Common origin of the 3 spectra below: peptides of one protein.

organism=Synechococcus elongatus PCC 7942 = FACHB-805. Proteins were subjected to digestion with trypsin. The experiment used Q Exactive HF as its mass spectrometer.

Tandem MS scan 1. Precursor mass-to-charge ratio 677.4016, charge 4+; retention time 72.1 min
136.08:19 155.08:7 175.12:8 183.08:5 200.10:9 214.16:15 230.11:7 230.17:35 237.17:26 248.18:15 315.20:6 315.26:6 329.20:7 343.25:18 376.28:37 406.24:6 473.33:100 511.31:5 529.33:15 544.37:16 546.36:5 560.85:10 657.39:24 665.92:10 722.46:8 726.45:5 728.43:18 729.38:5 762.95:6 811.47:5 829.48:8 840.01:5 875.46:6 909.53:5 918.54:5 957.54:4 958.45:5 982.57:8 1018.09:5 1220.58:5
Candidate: (tmt)-LWQATQANLLRPLTQAQAPK(tmt)
Confidence: 99%
Other candidates: none found
What each peak is:
ion	m/z
internal QA	200.10
internal TQ	230.11
cleaved tag	230.17
y2(2+)	237.17
a1	315.26
b1	343.25
y1	376.28
y2	473.33
b2	529.33
y3	544.37
b3	657.39
y11(2+)	726.45
b4	728.43
b11(2+)	762.95
b12(2+)	811.47
b5	829.48
y13(2+)	840.01
b14-H2O(2+)	909.53
b14(2+)	918.54
b6	957.54
b15(2+)	982.57
b16(2+)	1018.09

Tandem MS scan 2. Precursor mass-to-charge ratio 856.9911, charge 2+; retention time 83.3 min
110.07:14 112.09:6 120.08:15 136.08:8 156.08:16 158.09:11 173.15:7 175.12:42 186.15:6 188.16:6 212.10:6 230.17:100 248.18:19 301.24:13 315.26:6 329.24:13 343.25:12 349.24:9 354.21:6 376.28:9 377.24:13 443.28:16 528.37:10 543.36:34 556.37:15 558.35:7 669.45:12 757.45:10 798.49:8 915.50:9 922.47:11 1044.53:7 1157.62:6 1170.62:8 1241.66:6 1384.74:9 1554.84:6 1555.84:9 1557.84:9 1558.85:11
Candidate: (tmt)-VNLIEGEADALLAR
Confidence: 99%
Other candidates: none found
What each peak is:
ion	m/z
imm(R-NH3)	112.09
y1-NH3	158.09
y1	175.12
cleaved tag	230.17
a1	301.24
b1	329.24
b2	443.28
a3	528.37
y5	543.36
b3	556.37
b4	669.45
b5	798.49
y10	1044.53
y11	1157.62
b9	1170.62
b10	1241.66
y13	1384.74

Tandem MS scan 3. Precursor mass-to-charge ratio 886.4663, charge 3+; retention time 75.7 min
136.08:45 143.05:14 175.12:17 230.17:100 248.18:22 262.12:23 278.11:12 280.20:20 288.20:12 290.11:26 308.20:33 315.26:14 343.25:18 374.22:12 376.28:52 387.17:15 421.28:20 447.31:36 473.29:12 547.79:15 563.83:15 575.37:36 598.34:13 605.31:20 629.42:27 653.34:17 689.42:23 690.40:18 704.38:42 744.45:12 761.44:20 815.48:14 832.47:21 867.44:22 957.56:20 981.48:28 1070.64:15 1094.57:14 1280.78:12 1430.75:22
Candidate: (tmt)-SSSNVYNLSLTGEMIAADGAAK(tmt)
Confidence: 99%
Other candidates: none found
What each peak is:
ion	m/z
imm(Y)	136.08
cleaved tag	230.17
y1	376.28
y2	447.31
y4	575.37
b4	605.31
y5	690.40
b5	704.38
y6	761.44
y7	832.47
b6	867.44
b7	981.48
b8	1094.57

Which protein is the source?
Iron deficiency-induced protein A (idiA, Q31L64).

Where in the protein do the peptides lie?
VNLIEGEADALLAR (67-80), LWQATQANLLRPLTQAQAPK (101-120), SSSNVYNLSLTGEMIAADGAAK (177-198).

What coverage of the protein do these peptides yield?
The coverage comes to 56 of 357 residues, or 16%.